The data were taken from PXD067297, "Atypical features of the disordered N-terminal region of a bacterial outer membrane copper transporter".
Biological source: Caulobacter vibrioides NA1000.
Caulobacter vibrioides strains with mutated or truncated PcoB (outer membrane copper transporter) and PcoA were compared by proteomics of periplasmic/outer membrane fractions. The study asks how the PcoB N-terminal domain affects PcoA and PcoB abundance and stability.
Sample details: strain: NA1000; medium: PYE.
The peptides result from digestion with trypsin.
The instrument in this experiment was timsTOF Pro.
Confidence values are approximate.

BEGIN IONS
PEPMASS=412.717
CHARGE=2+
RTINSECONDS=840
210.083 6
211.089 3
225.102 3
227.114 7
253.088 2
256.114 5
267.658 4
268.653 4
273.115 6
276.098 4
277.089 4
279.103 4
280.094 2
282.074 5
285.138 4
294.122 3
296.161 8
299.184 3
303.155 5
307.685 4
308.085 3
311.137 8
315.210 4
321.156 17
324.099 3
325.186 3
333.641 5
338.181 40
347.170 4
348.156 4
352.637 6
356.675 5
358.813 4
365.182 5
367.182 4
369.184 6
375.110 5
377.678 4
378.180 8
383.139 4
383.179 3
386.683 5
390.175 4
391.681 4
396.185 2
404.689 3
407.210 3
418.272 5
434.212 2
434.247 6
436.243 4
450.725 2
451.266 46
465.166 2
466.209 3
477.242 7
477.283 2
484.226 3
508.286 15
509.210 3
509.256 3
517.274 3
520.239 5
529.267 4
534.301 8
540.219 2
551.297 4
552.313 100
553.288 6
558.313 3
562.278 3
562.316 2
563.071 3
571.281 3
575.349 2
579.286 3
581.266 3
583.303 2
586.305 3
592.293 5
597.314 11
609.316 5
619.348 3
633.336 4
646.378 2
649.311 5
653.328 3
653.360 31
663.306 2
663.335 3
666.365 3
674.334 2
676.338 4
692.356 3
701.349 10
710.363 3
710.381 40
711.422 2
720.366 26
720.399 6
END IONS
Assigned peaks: 338.181 (y(2)), 451.266 (y(3)), 552.313 (y(4)), 653.360 (y(5)), 710.381 (y(6)), 273.115 (b(3)), 321.156 (y(2)-NH3), 534.301 (y(4)-H2O), 267.658 (y(4)-H2O(2+))
Top candidate: NGTTLYR
How sure: very strong, 99%
Calculated monoisotopic mass: 823.4188 Da
Explained intensity: 43%
Bond coverage: 5 of 6
Species: Caulobacter vibrioides
Order not fixed by the main ion series: Y6-R7